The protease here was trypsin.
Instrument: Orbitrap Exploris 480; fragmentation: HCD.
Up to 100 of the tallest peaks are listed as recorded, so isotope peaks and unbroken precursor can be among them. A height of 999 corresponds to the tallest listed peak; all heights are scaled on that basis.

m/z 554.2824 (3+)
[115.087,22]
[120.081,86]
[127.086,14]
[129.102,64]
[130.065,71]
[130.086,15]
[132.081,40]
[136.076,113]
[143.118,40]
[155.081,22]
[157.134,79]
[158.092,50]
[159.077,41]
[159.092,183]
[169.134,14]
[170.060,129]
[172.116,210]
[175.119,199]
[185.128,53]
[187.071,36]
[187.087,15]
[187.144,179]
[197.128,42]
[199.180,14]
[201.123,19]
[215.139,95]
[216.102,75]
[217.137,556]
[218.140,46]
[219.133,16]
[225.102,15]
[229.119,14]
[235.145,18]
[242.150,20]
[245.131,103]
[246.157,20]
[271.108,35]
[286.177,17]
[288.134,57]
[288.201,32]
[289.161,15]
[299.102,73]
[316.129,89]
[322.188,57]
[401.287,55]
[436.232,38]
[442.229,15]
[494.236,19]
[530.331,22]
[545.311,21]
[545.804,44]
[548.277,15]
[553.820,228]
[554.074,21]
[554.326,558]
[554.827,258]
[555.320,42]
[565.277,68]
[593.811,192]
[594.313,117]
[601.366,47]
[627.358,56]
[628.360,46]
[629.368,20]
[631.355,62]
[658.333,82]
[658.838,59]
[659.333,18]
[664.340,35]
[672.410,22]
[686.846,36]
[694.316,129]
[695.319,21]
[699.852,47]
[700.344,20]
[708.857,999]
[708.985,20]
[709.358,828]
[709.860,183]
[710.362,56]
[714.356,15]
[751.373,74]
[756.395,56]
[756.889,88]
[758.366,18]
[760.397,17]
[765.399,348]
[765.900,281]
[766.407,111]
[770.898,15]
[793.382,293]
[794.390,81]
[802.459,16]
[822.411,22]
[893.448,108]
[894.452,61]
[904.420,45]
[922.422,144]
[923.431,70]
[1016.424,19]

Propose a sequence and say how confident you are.
MLTENRDEAAELLR (secure)

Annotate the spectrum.
m/z 158.092: y1-NH3
m/z 175.119: y1
m/z 217.137: a2
m/z 218.140: a2 M+1
m/z 245.131: b2
m/z 288.201: y2
m/z 401.287: y3
m/z 530.331: y4
m/z 548.277: parent-H2O+++
m/z 593.811: y10++
m/z 594.313: y10++ M+1
m/z 601.366: y5
m/z 658.333: y11++
m/z 658.838: y11++ M+1
m/z 672.410: y6
m/z 699.852: y12-H2O++
m/z 700.344: y12-NH3++
m/z 708.857: y12++
m/z 709.358: y12++ M+1
m/z 709.860: y12++ M+2
m/z 710.362: y12++ M+3
m/z 756.395: y13-H2O++
m/z 756.889: y13-NH3++
m/z 765.399: y13++
m/z 765.900: y13++ M+1
m/z 766.407: y13++ M+2
Likely also present: TLAASGIGDFR (2+), giving b2 215.139, b3 286.177, y2 322.188, y4 494.236, y6 664.340, y7 751.373, y8 822.411, y9 893.448